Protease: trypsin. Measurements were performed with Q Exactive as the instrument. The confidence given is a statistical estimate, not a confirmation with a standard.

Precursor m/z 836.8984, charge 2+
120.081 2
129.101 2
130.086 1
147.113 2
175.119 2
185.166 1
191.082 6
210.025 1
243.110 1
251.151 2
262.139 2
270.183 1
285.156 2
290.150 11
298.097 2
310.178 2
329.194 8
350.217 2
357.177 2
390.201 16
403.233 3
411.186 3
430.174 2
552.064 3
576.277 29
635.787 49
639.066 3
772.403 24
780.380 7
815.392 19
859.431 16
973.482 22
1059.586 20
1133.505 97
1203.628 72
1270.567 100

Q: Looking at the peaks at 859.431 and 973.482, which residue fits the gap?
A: A residue mass of 114.043, that of asparagine (N), matches the observed gap of 114.051.

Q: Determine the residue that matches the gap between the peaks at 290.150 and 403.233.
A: Delta = 113.083; match: leucine or isoleucine (L/I) (residue mass 113.084).

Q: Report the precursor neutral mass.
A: It is 1671.782 Da, since (m/z − 1.00728) × 2 gives that value.

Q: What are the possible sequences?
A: (+43.01)-FVIHC(+57.02)NSPVWGADK (85%) / anything else (15%)

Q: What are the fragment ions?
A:
1270.567: y11
1133.505: y10
635.787: y11++
576.277: y5
772.403: y7
973.482: y9
390.201: y4
859.431: y8
290.150: b2
191.082: b1
403.233: b3
147.113: y1
262.139: y2
430.174: int WGAD
129.101: y1-H2O
251.151: int IH
298.097: int HC(+57.02)
120.081: imm(F)
350.217: int VIH
130.086: y1-NH3